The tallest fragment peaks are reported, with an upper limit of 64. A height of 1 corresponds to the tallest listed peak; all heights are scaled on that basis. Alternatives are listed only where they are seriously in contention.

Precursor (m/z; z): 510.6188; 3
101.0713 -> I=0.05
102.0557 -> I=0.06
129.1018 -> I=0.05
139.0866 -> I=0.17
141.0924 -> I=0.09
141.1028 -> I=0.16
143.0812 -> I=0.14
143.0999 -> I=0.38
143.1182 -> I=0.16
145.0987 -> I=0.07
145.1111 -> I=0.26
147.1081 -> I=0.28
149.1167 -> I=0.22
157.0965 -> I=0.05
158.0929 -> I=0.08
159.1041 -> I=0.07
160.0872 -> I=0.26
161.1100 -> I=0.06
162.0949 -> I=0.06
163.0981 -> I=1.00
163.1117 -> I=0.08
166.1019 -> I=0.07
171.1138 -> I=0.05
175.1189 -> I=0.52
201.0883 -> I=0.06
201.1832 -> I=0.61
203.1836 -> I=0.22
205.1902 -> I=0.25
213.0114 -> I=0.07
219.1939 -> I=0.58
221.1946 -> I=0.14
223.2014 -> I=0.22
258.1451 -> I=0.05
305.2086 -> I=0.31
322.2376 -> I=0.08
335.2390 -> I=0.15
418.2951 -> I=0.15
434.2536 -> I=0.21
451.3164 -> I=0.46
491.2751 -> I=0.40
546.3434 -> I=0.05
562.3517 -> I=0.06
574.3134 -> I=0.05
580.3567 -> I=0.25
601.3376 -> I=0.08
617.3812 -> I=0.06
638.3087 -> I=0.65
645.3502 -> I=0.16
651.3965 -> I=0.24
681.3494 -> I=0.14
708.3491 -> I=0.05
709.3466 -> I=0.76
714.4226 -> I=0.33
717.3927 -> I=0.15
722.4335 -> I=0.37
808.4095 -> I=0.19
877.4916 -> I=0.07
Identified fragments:
102.0557  imm(E)
434.2536  b1
451.3164  y1
491.2751  b2
562.3517  y2-H2O
574.3134  b3-CH4SO
580.3567  y2
638.3087  b3
645.3502  b4-CH4SO
651.3965  y3
681.3494  a4
709.3466  b4
722.4335  y4
808.4095  b5
Ranked matches:
1) [+304.2054]-EGM[+15.9949]AVAAEK[+304.2054] | 99%
PTMs: an iTRAQ 8-plex tag on the N-terminus, oxidation on M3 and an iTRAQ 8-plex tag on K9; Chemical formula: C51[13C]14H112N16[15N]2O21S; Monoisotopic mass: 1528.8381 Da; Precursor error: -2.3 ppm; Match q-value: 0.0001; Observed mass: 1528.835 Da; Residues whose order the peaks leave open: none

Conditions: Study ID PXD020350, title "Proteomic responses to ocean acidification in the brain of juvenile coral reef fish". The sample originates from Acanthochromis polyacanthus. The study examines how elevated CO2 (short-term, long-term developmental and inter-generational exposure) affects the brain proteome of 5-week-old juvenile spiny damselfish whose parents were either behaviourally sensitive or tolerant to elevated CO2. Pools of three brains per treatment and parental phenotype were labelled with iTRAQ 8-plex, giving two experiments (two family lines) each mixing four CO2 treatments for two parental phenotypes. Experimental condition: material: whole brain; time: juvenile, 5 weeks old; extract: protein, tryptic peptides, SCX fractionated; mixed channels: control and elevated CO2 (short-term, long-term, inter-generational) for sensitive and tolerant parental phenotypes. The proteins were cleaved with trypsin. The measurements were made on Q Exactive HF.